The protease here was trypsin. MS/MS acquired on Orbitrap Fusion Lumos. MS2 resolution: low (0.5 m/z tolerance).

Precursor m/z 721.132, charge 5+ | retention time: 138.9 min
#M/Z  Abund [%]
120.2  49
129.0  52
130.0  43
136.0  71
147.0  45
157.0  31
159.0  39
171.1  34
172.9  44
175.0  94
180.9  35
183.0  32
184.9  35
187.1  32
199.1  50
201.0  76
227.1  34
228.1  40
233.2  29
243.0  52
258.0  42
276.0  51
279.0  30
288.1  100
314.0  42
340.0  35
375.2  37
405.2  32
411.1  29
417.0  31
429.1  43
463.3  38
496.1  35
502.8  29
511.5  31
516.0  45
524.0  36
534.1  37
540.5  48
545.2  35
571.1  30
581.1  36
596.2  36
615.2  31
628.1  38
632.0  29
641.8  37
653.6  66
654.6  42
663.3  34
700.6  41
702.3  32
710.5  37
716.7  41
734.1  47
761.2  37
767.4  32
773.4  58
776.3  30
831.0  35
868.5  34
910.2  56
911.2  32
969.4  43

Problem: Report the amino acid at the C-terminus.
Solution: K (lysine).

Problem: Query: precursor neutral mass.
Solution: That works out to 3600.624 Da: (m/z − 1.00728) × 5.

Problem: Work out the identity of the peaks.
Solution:
147.0	y(1)
276.0	y(2)
615.2	y(5)
702.3	y(6)
773.4	y(7)
534.1	b(5)
734.1	b(7)
159.0	a(2)
910.2	y(8) or y(17)++

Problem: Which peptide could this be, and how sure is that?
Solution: ADM[Oxidation]EAEAPTFQALEDFSAELIDSGHHASPEIEK 99%